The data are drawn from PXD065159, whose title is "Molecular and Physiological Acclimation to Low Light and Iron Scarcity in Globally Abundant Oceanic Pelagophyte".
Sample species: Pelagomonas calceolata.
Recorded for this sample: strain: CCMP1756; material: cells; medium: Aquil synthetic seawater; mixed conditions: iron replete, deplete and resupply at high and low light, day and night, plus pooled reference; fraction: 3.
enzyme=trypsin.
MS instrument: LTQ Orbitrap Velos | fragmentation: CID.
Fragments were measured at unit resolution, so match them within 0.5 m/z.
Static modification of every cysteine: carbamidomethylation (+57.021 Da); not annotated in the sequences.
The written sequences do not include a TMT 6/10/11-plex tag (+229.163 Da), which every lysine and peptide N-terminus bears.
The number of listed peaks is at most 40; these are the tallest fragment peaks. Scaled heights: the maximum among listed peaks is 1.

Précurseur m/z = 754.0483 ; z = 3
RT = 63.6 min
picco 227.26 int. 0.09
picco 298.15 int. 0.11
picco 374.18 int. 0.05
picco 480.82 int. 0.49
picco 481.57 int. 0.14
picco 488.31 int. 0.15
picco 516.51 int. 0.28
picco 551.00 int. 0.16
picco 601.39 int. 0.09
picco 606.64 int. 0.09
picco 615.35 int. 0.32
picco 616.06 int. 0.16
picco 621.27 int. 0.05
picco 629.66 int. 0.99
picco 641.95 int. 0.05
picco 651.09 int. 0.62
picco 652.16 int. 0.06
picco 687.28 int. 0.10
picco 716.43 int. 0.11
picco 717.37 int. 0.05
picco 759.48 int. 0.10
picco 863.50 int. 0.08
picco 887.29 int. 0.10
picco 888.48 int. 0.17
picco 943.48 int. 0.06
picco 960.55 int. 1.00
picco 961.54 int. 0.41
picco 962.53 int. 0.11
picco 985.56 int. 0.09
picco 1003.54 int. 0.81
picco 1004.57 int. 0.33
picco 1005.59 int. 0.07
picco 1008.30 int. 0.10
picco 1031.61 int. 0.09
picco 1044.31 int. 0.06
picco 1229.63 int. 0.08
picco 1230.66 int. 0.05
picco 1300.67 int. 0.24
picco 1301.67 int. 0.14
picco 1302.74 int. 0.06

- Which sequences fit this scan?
  LSSLEEDPEAPFDLNGAAR, 99%

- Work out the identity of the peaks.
  y4+ = 374.18 | y9++ = 480.82 | y5+ = 488.31 | y10++ = 516.51 | b8++ = 551.00 | y6+ = 601.39 | b9++ = 615.35 | y12++ = 629.66 | b10-H2O++ = 641.95 | b10++ = 651.09 | y13++ = 687.28 | y7+ = 716.43 | y7+ iso1 = 717.37 | b5+ = 759.48 | y8+ = 863.50 | b14++ = 887.29 | b6+ = 888.48 | y9-NH3+ = 943.48 | y9+ = 960.55 | y9+ iso1 = 961.54 | b7-H2O+ = 985.56 | b7+ = 1003.54 | b7+ iso1 = 1004.57 | b17++ = 1008.30 | y10+ = 1031.61 | b9+ = 1229.63 | b9+ iso1 = 1230.66 | b10+ = 1300.67 | b10+ iso1 = 1301.67

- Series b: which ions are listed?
  b5, b6, b7, b8, b9, b10, b14 and b17.